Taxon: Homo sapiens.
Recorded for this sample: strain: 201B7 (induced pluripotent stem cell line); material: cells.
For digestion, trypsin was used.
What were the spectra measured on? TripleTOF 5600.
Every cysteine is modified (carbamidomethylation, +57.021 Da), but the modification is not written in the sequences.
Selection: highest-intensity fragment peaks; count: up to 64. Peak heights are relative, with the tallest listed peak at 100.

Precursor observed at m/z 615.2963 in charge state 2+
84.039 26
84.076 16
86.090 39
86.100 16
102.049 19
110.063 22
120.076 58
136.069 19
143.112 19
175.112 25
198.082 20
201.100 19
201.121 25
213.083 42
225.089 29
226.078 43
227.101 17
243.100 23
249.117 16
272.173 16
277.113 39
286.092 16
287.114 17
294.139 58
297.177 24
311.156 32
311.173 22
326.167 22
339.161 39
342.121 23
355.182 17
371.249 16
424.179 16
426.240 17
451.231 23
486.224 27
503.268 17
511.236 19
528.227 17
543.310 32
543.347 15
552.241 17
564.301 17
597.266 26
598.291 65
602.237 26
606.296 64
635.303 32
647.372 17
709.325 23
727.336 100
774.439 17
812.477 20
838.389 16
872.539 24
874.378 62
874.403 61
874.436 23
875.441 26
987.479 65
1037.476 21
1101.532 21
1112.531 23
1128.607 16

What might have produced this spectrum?
QNIFEFFER
Probability correct: 0.99

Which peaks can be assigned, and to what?
226.078: b(2)-NH3 | 339.161: b(3)-NH3 | 451.231: y(3) | 486.224: b(4)-NH3 | 503.268: b(4) | 598.291: y(4) | 606.296: precursor-H2O²⁺ | 709.325: y(5)-H2O | 727.336: y(5) | 874.403: y(6) | 987.479: y(7) | 1037.476: b(8)-H2O | 1101.532: y(8)

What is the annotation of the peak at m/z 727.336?
At m/z 727.336 the ion is y(5), which denotes the last 5 residues (EFFER), charge 1+.